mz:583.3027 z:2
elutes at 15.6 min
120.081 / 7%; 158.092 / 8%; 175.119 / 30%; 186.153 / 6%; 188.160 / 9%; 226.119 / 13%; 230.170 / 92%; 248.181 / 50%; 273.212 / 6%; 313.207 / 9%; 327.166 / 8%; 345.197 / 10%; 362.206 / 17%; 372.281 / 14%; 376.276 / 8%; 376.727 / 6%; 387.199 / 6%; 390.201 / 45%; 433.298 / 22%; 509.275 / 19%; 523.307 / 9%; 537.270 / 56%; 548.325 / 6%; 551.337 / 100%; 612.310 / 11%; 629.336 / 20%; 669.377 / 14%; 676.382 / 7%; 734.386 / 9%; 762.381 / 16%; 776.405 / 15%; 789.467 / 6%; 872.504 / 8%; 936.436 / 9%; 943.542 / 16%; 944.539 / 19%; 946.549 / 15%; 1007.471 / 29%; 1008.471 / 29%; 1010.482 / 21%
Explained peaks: 120.081: Imm-F, 158.092: y1-NH3, 175.119: y1, 230.170: cleaved tag, 327.166: internal PQT, 362.206: a1, 387.199: y3-NH3, 390.201: b1, 509.275: a2, 537.270: b2, 612.310: y5-NH3, 629.336: y5, 734.386: a4, 762.381: b4, 776.405: y6
Ranking: {"[+229.1629]-C[+57.0215]FPQTQR": "confident"}
Modified residues: a TMT 6/10/11-plex tag on the N-terminus and carbamidomethylation on C1
Molecular formula: C47[13C]4H81N14[15N]O14S
Calculated monoisotopic mass: 1164.5913 Da
Error: -0.4 ppm
Intensity explained: 45%
Bonds covered: 4 of 6
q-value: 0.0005
Order not shown by the fragments: P3-Q4, T5-Q6

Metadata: The origin of the sample is Rattus norvegicus. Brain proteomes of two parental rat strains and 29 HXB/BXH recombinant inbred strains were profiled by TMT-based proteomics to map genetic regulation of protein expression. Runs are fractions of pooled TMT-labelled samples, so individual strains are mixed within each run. Recorded for this sample: material: whole brain. Proteolytic enzyme: trypsin. The peptide ions were fragmented by HCD; the mass spectrometer was Orbitrap Fusion.